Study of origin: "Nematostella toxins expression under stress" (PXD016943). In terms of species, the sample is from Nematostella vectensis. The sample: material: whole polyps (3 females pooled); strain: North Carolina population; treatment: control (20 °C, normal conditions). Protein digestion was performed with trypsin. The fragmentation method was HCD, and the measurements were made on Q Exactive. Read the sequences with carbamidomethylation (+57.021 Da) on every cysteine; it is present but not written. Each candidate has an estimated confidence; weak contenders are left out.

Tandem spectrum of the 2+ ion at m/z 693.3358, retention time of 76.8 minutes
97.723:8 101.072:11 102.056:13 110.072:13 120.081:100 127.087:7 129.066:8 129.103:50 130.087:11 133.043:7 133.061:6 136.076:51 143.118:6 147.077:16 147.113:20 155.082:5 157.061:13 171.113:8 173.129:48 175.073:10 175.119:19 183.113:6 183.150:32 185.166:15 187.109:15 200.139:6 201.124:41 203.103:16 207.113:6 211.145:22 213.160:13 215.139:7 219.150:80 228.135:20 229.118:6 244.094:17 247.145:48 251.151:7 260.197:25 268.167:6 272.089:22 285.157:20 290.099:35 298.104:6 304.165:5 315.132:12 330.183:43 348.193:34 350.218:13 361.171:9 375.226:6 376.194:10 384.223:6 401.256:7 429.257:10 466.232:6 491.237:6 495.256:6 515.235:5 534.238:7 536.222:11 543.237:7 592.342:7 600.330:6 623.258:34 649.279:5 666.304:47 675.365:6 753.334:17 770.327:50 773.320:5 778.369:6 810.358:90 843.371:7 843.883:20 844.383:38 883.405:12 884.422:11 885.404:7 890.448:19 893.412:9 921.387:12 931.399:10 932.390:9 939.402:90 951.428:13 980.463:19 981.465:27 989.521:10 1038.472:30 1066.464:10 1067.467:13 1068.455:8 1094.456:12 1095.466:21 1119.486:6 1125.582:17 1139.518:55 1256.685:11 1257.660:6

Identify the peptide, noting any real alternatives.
{"FVTVEGSPSCFR": "near certain"}

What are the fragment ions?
{"102.056": "immonium E", "120.081": "immonium F", "133.043": "immonium C(cam)", "175.119": "y1", "219.150": "a2", "247.145": "b2", "330.183": "b3-18", "348.193": "b3", "649.279": "y5-17", "666.304": "y5", "753.334": "y6", "810.358": "y7", "921.387": "y8-18", "939.402": "y8", "1038.472": "y9", "1139.518": "y10"}

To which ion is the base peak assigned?
The peak at m/z 120.081 belongs to immonium F, i.e. the immonium ion of phenylalanine.

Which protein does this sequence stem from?
Uncharacterized protein (NEMVEDRAFT_v1g177334, A7RFX6), residues 297 to 308; the same sequence is also encoded elsewhere (other genes: 1).

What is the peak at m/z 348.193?
The peak at m/z 348.193 belongs to b3, i.e. the first 3 residues (FVT), charge 1+.

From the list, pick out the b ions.
b2 and b3.